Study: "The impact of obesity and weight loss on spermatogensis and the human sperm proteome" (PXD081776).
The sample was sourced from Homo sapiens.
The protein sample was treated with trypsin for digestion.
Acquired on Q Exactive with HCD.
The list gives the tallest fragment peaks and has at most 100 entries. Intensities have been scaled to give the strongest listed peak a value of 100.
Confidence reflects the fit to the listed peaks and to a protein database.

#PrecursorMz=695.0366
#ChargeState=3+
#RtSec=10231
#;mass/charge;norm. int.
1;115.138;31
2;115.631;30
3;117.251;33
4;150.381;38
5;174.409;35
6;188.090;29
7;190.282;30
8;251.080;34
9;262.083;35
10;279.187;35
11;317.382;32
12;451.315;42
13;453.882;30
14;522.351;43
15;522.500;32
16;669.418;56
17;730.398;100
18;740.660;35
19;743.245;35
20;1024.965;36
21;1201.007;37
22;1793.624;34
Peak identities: 451.315 is y_1, 522.351 is y_2, 669.418 is y_3, 730.398 is b_5-98
Putative peptide: [+304.2071]-AVAS[+79.9663]DILNM[+15.9949]VFAK[+304.2071] (confidence 90%)
Elemental formula: C78[13C]14H154N17[15N]4O28PS | Calculated mass: 2082.1082 Da | Error: -9.7 ppm | Protein: Fibrous sheath-interacting protein 2 (FSIP2, Q5CZC0) | Residues: 1580-1592 | Measured neutral mass: 2082.088 Da